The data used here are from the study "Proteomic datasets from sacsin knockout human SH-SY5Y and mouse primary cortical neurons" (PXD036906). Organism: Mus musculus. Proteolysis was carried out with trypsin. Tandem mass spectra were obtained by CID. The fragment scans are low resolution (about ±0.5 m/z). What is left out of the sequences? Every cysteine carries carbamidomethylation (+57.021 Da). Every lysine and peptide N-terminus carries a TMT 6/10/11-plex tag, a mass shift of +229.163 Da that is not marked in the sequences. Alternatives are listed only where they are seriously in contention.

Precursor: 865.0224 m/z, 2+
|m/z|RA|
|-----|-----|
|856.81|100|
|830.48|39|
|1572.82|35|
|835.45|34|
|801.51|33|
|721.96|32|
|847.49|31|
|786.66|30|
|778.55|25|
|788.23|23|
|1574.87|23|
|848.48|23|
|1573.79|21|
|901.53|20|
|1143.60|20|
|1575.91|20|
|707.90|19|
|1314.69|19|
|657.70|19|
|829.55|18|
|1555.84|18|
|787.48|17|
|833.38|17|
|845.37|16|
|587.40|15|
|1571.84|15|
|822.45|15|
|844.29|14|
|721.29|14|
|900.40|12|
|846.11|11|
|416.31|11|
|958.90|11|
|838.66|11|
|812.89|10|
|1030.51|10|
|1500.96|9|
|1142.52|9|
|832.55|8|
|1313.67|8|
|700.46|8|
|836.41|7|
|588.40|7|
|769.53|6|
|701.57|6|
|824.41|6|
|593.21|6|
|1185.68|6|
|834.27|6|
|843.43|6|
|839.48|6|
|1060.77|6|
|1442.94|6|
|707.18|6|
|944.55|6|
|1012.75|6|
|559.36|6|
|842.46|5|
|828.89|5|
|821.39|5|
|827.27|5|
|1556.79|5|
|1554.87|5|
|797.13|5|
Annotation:
416.31 y3
786.66 y6
900.40 y7
1142.52 y9
587.40 b1
700.46 b2
829.55 b3
1313.67 b7
1554.87 b9
559.36 a1
801.51 a3
588.40 b1 isotope
787.48 y6 isotope
ID: KIENLQEQLR
Est. probability: 99%
Precursor mass error: +0.2 ppm
Intensity explained: 18%
Bonds covered: 6 of 9
Measured neutral mass: 1728.030 Da
Order not fixed by the main ion series: L5-E7, Q8-L9